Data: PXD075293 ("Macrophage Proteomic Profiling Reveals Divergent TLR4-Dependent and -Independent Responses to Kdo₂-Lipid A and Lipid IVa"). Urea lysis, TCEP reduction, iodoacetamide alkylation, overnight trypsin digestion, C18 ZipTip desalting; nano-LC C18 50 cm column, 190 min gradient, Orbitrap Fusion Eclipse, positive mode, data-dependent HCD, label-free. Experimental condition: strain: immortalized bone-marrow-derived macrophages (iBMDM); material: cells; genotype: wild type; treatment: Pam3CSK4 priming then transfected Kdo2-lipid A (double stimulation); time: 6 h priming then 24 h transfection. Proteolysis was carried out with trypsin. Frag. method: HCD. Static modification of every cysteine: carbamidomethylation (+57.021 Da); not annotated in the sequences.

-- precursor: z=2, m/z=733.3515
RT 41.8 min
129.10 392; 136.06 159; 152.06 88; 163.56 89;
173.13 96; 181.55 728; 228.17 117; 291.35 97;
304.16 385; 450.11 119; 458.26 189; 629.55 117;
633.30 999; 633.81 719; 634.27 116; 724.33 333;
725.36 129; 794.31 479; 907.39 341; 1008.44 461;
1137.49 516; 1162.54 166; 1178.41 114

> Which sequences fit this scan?
SIKETICSQDER
How sure: confident

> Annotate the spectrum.
173.13 -> a2; 304.16 -> y2; 458.26 -> b4; 633.30 -> y10^2+; 794.31 -> y6; 907.39 -> y7; 1008.44 -> y8; 1137.49 -> y9; 1162.54 -> b10